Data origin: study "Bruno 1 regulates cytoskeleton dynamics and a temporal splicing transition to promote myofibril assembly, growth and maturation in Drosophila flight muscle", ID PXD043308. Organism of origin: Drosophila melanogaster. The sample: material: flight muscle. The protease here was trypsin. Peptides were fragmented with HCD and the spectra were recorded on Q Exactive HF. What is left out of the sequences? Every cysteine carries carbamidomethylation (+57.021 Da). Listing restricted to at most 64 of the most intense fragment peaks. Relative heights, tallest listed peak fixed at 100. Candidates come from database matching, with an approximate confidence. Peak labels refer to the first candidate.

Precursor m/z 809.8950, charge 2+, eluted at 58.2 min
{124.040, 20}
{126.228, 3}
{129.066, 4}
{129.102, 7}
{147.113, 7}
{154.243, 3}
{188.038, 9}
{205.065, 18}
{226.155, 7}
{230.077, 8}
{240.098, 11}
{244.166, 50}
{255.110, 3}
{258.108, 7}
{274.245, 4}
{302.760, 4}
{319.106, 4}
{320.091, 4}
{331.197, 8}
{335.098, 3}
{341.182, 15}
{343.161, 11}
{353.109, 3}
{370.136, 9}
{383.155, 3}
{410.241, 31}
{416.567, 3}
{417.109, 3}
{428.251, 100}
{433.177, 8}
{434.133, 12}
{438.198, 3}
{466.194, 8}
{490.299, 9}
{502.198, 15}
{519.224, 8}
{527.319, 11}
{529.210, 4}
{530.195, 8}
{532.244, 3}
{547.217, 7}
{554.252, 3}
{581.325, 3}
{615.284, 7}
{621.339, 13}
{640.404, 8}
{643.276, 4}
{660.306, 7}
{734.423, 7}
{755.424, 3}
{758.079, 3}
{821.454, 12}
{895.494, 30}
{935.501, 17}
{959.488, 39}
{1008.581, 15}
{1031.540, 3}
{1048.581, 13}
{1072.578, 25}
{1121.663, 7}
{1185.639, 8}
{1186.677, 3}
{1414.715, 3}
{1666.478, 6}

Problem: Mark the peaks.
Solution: 147.113 = y1 | 244.166 = y2 | 331.197 = y3 | 428.251 = y4 | 527.319 = y5 | 640.404 = y6 | 755.424 = y7 | 959.488 = y9 | 1072.578 = y10 | 1185.639 = y11 | 1414.715 = y13 | 205.065 = b2 | 319.106 = b3 | 434.133 = b4 | 547.217 = b5 | 660.306 = b6 | 129.102 = y1-H2O | 226.155 = y2-H2O | 410.241 = y4-H2O | 895.494 = y9-CH4SO | 1121.663 = y11-CH4SO | 255.110 = b3-CH4SO | 370.136 = b4-CH4SO | 417.109 = b4-NH3 | 529.210 = b5-H2O | 530.195 = b5-NH3 | 643.276 = b6-NH3 | 519.224 = a5 | 230.077 = internal ND | 320.091 = internal GM(ox)D | 343.161 = internal NDL | 433.177 = internal LGM(ox)D

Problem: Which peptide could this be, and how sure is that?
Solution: GM(ox)NDLLGM(ox)DLVPSPK
Confidence: 0.99

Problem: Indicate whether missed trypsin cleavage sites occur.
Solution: None were missed.

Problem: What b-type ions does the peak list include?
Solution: b2, b3, b4, b5 and b6.

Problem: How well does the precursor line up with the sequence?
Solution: Using the theoretical m/z of 809.8944, one obtains an error of +0.8 ppm.

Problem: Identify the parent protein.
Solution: Cytochrome c oxidase subunit 5A, mitochondrial (COX5A, Q94514), residues 61 to 75.